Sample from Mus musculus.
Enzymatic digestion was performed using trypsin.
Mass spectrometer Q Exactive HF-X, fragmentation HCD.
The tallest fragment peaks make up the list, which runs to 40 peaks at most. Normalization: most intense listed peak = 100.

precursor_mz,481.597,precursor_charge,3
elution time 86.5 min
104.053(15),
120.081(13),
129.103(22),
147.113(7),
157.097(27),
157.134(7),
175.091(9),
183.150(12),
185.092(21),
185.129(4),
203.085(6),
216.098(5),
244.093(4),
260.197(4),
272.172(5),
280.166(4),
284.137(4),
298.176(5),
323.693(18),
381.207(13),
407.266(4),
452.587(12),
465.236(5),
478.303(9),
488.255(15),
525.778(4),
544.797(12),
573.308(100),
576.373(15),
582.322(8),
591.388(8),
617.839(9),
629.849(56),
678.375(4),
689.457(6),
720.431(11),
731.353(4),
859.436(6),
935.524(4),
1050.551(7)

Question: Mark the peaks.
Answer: y_2 +PR (272.17) | y_5++ +AFR (323.69) | y_6++ +D (381.21) | y_8++ +VD (488.26) | y_9++ +L (544.80) | y_10++ +G (573.31) | y_11++ +L (629.85) | y_12++ +P (678.38) | y_12+++ (452.59) | b_2 +SP (185.09) | b_3 +L (298.18) | b_3-H2O (280.17) | a_2 (157.10) | F immonium (120.08)

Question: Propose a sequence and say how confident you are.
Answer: SPLGLVDDAFRPR
Confidence in the match: 99%